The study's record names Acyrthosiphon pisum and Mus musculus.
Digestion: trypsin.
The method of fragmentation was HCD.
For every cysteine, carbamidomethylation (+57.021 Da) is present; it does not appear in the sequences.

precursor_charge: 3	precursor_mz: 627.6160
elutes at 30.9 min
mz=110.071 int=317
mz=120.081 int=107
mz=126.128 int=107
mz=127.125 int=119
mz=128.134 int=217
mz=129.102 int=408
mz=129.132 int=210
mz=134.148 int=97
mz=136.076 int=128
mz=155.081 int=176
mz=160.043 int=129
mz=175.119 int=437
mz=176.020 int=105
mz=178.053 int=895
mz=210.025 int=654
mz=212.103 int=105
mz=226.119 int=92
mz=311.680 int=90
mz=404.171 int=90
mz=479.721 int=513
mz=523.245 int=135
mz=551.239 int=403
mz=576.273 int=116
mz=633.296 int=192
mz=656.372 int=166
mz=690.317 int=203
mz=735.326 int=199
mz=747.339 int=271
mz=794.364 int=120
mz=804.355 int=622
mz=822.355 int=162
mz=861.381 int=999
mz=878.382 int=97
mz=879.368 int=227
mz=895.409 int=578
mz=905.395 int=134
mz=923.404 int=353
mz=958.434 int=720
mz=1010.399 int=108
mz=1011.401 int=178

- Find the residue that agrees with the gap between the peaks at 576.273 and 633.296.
  Delta = 57.023; match: glycine (G) (residue mass 57.021).

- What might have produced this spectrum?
  RSCFPSSTPGGGGGGGSAER
Probability correct: 99%

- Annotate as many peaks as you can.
  Imm-F (120.081), internal-PG (155.081), y1 (175.119), internal-PGG (212.103), b3 (404.171), y12++ (479.721), a4 (523.245), b4 (551.239), y6 (576.273), y7 (633.296), y8 (690.317), b6 (735.326), y9 (747.339), a7 (794.364), y10 (804.355), b7 (822.355), y11 (861.381), a8 (895.409), b8-H2O (905.395), b8 (923.404), y12 (958.434)

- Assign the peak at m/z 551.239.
  That's b4 at m/z 551.239, in other words the first 4 residues (RSCF), charge 1+.

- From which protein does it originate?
  Ras-related protein Rab-12 (Rab12, A2CG35, Mus musculus), residues 8 to 27.

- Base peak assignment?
  m/z 861.381, ion y11, the last 11 residues (GGGGGGGSAER), charge 1+.